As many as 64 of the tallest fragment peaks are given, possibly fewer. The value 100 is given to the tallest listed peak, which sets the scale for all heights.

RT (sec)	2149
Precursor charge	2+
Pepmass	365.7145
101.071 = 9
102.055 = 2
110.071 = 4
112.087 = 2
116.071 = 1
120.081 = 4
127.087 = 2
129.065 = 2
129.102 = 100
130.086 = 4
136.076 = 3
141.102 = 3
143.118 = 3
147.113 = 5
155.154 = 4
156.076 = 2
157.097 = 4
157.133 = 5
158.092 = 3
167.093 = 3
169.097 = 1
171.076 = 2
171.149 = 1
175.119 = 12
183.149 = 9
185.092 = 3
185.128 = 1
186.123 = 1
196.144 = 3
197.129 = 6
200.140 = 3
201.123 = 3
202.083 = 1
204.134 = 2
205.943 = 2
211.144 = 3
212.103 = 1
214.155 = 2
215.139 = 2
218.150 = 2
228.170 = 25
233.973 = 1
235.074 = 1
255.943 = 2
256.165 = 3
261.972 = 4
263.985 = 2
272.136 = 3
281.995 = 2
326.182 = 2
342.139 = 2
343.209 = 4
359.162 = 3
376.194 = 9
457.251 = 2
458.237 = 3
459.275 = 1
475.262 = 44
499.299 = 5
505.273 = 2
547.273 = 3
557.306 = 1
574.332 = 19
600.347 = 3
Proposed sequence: [Carbamidomethyl]-VVVSGGR 90%
Mods: carbamidomethylation on the N-terminus
Formula: C30H55N11O10
Error: +1.5 ppm
Explained intensity: 62%
Backbone bonds with an ion: 4 of 6
Protein: Electron transfer flavoprotein subunit alpha, mitochondrial (ETFA, P13804)
Position in protein: 217-223
Precursor neutral mass: 729.414 Da
Order not shown by the fragments: S4-G6
Labelled peaks: 175.119 -> y1, 376.194 -> y4, 475.262 -> y5, 574.332 -> y6, 157.097 -> b1, 256.165 -> b2, 158.092 -> y1-NH3, 272.136 -> y3-NH3, 457.251 -> y5-H2O, 458.237 -> y5-NH3, 557.306 -> y6-NH3, 129.102 -> a1, 228.170 -> a2, 202.083 -> int(SGG), 112.087 -> imm(R-NH3)

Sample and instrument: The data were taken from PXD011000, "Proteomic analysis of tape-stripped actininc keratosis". Sample organism: Homo sapiens. Sample details: material: skin stratum corneum (tape strip); clinical group: actinic keratosis lesion. Proteins were digested with trypsin. Instrument = Q Exactive; fragmentation = HCD.